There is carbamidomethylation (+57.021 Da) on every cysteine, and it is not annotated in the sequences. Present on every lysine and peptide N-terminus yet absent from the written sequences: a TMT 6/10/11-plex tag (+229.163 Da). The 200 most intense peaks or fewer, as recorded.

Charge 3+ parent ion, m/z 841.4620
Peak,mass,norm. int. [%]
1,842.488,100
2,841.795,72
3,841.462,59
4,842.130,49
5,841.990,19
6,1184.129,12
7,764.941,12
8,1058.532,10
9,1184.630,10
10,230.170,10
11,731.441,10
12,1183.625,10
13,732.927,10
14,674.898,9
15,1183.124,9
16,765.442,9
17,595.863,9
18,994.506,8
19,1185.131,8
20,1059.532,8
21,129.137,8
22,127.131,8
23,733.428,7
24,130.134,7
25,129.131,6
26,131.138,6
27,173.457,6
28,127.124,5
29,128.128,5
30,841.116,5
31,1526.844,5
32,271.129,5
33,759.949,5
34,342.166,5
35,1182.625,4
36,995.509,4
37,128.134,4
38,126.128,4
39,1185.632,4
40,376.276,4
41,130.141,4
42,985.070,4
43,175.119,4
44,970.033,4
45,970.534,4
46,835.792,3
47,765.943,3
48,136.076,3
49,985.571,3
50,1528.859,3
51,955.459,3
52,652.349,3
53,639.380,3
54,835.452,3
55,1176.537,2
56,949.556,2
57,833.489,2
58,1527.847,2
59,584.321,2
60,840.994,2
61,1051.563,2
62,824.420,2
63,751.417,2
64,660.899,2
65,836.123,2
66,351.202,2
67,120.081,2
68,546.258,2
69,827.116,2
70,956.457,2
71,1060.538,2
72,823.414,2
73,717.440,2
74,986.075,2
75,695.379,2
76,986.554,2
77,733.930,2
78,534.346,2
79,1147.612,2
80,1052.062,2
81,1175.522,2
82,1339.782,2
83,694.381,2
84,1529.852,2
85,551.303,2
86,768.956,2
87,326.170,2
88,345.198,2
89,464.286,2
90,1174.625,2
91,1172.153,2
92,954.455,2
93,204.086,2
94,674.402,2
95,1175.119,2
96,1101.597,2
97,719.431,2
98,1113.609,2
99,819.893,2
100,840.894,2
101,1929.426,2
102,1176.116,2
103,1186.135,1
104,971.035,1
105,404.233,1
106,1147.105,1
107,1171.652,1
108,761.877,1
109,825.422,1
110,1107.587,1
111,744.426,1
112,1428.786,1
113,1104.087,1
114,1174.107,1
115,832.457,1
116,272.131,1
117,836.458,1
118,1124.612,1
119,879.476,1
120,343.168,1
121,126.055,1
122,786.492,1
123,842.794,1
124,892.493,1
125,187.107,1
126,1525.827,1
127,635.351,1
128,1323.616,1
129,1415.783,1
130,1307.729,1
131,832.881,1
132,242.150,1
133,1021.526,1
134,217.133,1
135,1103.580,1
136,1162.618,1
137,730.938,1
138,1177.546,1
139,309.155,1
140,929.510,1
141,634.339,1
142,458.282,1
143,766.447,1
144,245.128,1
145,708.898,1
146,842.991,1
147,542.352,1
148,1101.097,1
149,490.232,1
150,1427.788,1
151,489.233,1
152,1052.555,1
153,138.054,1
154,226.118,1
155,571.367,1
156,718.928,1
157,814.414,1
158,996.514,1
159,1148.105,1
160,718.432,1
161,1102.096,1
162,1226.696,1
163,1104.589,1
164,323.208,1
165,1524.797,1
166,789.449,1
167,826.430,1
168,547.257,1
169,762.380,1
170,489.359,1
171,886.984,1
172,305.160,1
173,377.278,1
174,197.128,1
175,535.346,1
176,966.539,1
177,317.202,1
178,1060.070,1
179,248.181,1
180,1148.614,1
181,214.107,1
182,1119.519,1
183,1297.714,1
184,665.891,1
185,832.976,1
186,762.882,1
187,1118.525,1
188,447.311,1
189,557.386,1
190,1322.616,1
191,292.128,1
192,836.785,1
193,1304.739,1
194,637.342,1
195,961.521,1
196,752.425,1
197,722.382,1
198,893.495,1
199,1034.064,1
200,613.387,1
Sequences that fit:
- SSFTVQDLKPFTEYVFR 99%
Elemental formula: C113[13C]8H182N24[15N]2O32 | Error: +0.8 ppm | Observed mass: 2521.364 Da
Marked peaks: {"120.08": "immonium F", "126.13": "tag reporter", "127.12": "tag reporter", "127.13": "tag reporter", "128.13": "tag reporter", "128.13": "tag reporter", "129.13": "tag reporter", "129.14": "tag reporter", "130.13": "tag reporter", "130.14": "tag reporter", "131.14": "tag reporter", "136.08": "immonium Y", "175.12": "y1", "230.17": "cleaved tag", "305.16": "y2-17", "317.20": "b1", "404.23": "b2", "551.30": "b3", "584.32": "y4", "634.34": "b4-18", "652.35": "b4", "732.93": "b9^2", "733.43": "b9^2 M+1", "733.93": "b9^2 M+2", "751.42": "b5", "752.43": "b5 M+1", "764.94": "y10^2", "765.44": "y10^2 M+1", "765.94": "y10^2 M+2", "766.45": "y10^2 M+3", "814.41": "y6", "835.45": "parent-18^3", "835.79": "parent-18^3 M+1", "836.12": "parent-18^3 M+2", "836.46": "parent-18^3 M+3", "841.46": "parent^3", "841.80": "parent^3 M+1", "842.13": "parent^3 M+2", "879.48": "b6", "961.52": "b13-17^2", "970.03": "b13^2", "970.53": "b13^2 M+1", "971.04": "b13^2 M+2", "994.51": "b7", "995.51": "b7 M+1", "996.51": "b7 M+2", "1051.56": "b14^2", "1052.06": "b14^2 M+1", "1052.56": "b14^2 M+2", "1058.53": "y8", "1059.53": "y8 M+1", "1060.07": "y15^2", "1060.54": "y8 M+2", "1101.10": "b15^2", "1101.60": "b15^2 M+1", "1102.10": "b15^2 M+2", "1103.58": "y16^2", "1104.09": "y16^2 M+1", "1104.59": "y16^2 M+2", "1107.59": "b8", "1174.63": "b16^2", "1175.12": "b16^2 M+1", "1415.78": "y9", "1528.86": "y10", "1529.85": "y10 M+1"}

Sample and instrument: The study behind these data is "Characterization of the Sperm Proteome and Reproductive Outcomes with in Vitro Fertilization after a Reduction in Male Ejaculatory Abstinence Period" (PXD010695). The material is from Homo sapiens. Sample conditions: material: sperm from semen; clinical group: normal. Proteins were cut into peptides with trypsin. Acquired on Orbitrap Fusion with HCD.